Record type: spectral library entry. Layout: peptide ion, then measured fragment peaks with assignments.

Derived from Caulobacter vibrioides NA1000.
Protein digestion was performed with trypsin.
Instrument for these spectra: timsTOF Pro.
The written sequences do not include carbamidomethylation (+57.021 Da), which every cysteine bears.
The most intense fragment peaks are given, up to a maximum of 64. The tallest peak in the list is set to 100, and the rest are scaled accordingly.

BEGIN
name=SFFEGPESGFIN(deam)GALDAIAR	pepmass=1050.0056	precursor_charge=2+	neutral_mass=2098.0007
| MZ | I | Annotation |
| --- | --- | --- |
| 246.154 | 2 | y2 |
| 277.115 | 1 |  |
| 334.139 | 1 | internal-FEG |
| 359.239 | 3 | y3 |
| 382.175 | 4 | b3 |
| 430.276 | 3 | y4 |
| 511.216 | 4 | b4 |
| 518.290 | 2 |  |
| 540.246 | 1 | a5 |
| 545.301 | 4 | y5 |
| 550.231 | 2 | b5-18 |
| 557.228 | 1 |  |
| 560.243 | 1 |  |
| 568.236 | 2 | b5 |
| 631.374 | 2 |  |
| 648.207 | 3 |  |
| 658.376 | 2 |  |
| 658.388 | 1 | y6 |
| 687.265 | 1 |  |
| 729.408 | 1 |  |
| 749.269 | 2 |  |
| 759.227 | 8 |  |
| 760.249 | 1 |  |
| 777.252 | 7 |  |
| 786.447 | 6 | y8 |
| 788.353 | 1 |  |
| 794.318 | 2 |  |
| 794.342 | 2 | b7 |
| 850.445 | 1 |  |
| 863.348 | 3 | b8-18 |
| 881.370 | 4 | b8 |
| 901.473 | 11 | y9 |
| 932.961 | 4 | y18(2+) |
| 1014.556 | 3 | y10 |
| 1015.560 | 5 |  |
| 1040.987 | 4 | precursor-18(2+) |
| 1054.509 | 4 |  |
| 1062.557 | 1 |  |
| 1085.455 | 5 | b10 |
| 1161.627 | 1 | y11 |
| 1180.525 | 1 | b11-18 |
| 1198.535 | 6 | b11 |
| 1218.653 | 4 | y12 |
| 1322.710 | 7 |  |
| 1531.772 | 7 | y15 |
| 1588.792 | 13 | y16 |
| 1588.831 | 2 |  |
| 1717.842 | 6 | y17 |
| 1720.853 | 2 |  |
| 1846.905 | 2 | y18-18 |
| 1865.904 | 6 |  |
| 1894.960 | 2 |  |
| 2064.017 | 2 |  |
| 2080.976 | 10 |  |
| 2080.985 | 10 |  |
| 2086.941 | 2 |  |
| 2099.000 | 100 | precursor |
END
Certainty: confident, 99%

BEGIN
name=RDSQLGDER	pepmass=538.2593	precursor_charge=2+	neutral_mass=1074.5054
| MZ | I | Annotation |
| --- | --- | --- |
| 222.120 | 2 |  |
| 266.122 | 1 |  |
| 287.125 | 2 |  |
| 287.133 | 2 | y2-17 |
| 293.129 | 1 |  |
| 299.141 | 1 |  |
| 304.162 | 7 | y2 |
| 306.662 | 1 |  |
| 314.145 | 1 |  |
| 314.693 | 1 |  |
| 328.201 | 1 |  |
| 331.171 | 1 | a3 |
| 372.672 | 2 |  |
| 398.683 | 1 |  |
| 405.173 | 1 |  |
| 406.720 | 1 |  |
| 412.679 | 1 |  |
| 416.151 | 2 |  |
| 418.224 | 1 |  |
| 443.192 | 2 |  |
| 445.148 | 1 |  |
| 448.707 | 1 |  |
| 460.202 | 1 | y8(2+) |
| 467.226 | 1 |  |
| 476.212 | 2 | y4 |
| 479.173 | 2 |  |
| 486.190 | 2 |  |
| 487.231 | 2 | b4 |
| 507.759 | 1 |  |
| 509.244 | 1 |  |
| 511.742 | 1 |  |
| 514.888 | 2 |  |
| 529.253 | 2 | precursor-18(2+) |
| 529.742 | 9 | precursor-17(2+) |
| 530.266 | 2 |  |
| 542.590 | 1 |  |
| 560.211 | 1 |  |
| 568.227 | 1 |  |
| 572.311 | 1 |  |
| 617.199 | 1 |  |
| 618.132 | 1 |  |
| 657.329 | 3 | b6 |
| 677.309 | 1 |  |
| 685.378 | 1 |  |
| 700.338 | 1 | y6-17 |
| 700.369 | 2 |  |
| 749.383 | 1 |  |
| 755.327 | 3 | b7-17 |
| 772.358 | 22 | b7 |
| 773.337 | 1 |  |
| 787.377 | 1 |  |
| 804.389 | 2 | y7 |
| 806.394 | 1 |  |
| 919.402 | 3 | y8 |
| 1041.495 | 5 |  |
| 1075.513 | 100 | precursor |
END
Certainty: confident, 99%